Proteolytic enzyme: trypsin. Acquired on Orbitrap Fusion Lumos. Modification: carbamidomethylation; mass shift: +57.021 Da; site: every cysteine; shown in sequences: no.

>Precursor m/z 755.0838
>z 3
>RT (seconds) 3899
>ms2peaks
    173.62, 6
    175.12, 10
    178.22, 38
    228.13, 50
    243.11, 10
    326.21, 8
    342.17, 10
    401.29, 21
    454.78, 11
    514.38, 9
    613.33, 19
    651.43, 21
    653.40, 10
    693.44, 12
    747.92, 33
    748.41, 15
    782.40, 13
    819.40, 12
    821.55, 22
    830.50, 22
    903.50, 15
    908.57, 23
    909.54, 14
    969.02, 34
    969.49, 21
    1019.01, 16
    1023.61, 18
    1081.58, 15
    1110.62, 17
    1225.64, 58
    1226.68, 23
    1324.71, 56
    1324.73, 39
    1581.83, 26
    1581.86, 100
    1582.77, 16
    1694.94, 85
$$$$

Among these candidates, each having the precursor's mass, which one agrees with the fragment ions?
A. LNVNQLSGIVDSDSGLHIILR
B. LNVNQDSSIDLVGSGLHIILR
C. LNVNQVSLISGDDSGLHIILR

Candidate A, LNVNQLSGIVDSDSGLHIILR. Matched ions (b and y): 17 for A, 10 for B and 11 for C.

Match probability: 0.99
Peaks accounted for:
ion	m/z
y1	175.12
y3	401.29
y4	514.38
y5	651.43
y7	821.55
y8	908.57
y8^2	454.78
y9	1023.61
y10	1110.62
y11	1225.64
y11^2	613.33
y12	1324.71
y14^2	747.92
y15	1581.86
y16	1694.94
y18^2	969.02
b2	228.13
y17-NH3^2	903.50
int(NQ)	243.11
int(VNQ)	342.17